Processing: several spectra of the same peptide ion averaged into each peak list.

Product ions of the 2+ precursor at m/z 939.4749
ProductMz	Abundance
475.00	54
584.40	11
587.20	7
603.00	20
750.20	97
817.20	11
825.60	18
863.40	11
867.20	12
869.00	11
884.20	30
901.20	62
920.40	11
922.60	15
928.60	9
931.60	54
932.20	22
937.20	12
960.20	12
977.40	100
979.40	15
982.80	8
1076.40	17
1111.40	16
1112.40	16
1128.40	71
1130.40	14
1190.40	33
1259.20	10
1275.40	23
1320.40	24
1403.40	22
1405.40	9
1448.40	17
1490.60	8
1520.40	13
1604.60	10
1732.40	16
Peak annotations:
475.00 y4
603.00 y5 +Q
750.20 y6 +F
863.40 y7 +I
977.40 y8 +N
1076.40 y9 +V
1190.40 y10 +N
1448.40 y12 +EE
825.60 y14 2+ +MA
901.20 b8
1128.40 b10 +NI
1275.40 b11 +F
1403.40 b12 +Q
1490.60 b13 +S
960.20 y8-NH3
884.20 b8-NH3
1111.40 b10-NH3
Top candidate: NLMAEENVNIFQSLQK, probability 99%
Modifications: none; Chemical formula: C81H132N22O27S; Monoisotopic mass: 1876.9353 Da; Cleavages seen: 10 of 15

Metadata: The sample was sourced from Danio rerio. Fragmentation used: CID. Fragment m/z values are accurate only to about 0.5.